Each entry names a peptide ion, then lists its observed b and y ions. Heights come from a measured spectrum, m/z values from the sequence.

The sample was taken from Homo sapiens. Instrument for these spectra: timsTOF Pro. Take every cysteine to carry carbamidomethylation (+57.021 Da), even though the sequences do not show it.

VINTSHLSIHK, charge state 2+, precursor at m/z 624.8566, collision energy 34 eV
284.172:33 "y2"
428.250:28 "b4"
484.288:65 "y4"
597.372:100 "y5"
734.431:33 "y6"
765.425:22 "b7"
821.463:42 "y7"
922.510:11 "y8"
965.541:9 "b9"
1036.553:22 "y9"
1149.637:44 "y10"

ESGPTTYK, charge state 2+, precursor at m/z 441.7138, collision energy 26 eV
310.176:18 "y2"
411.224:23 "y3"
512.271:13 "y4"
609.324:33 "y5"
666.346:100 "y6"
753.378:18 "y7"

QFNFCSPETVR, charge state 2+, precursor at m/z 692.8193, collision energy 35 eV
390.177:72 "b3"
537.246:55 "b4"
601.330:35 "y5"
688.362:100 "y6"
697.276:59 "b5"
848.393:63 "y7"
995.461:68 "y8"
1109.504:61 "y9"

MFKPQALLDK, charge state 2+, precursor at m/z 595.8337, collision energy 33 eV
279.116:78 "b2"
375.224:55 "y3"
407.211:38 "b3"
488.308:46 "y4"
559.345:47 "y5"
687.404:38 "y6"
703.360:39 "b6"
784.456:100 "y7"
816.444:41 "b7"
912.551:31 "y8"
1044.555:53 "b9"
1059.620:58 "y9"